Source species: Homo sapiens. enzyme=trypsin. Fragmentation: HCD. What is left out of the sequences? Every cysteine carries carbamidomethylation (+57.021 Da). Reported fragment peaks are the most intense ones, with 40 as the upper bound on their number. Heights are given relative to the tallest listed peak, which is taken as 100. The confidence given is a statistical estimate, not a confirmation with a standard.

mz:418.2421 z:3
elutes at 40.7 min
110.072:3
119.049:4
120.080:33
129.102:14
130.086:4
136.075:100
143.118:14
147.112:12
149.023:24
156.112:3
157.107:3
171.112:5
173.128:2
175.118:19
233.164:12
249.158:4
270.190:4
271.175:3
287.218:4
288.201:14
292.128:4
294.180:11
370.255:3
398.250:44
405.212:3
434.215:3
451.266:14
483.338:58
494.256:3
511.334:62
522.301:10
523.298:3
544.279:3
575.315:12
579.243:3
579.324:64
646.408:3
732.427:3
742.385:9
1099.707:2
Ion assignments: 136.08 (imm Y), 157.11 (y1-H2O+), 175.12 (y1+), 270.19 (b2+), 271.18 (y2-NH3+), 288.20 (y2+), 292.13 (internal YGA), 370.26 (a3+), 398.25 (b3+), 405.21 (internal QLY), 451.27 (y3+), 483.34 (a4+), 511.33 (b4+), 522.30 (y4+), 579.32 (y5+), 742.39 (y6+)
Call: RIQLYGAYLR
How sure: almost certain, 99%
Calculated monoisotopic mass: 1251.7088 Da | Share of listed intensity explained: 69%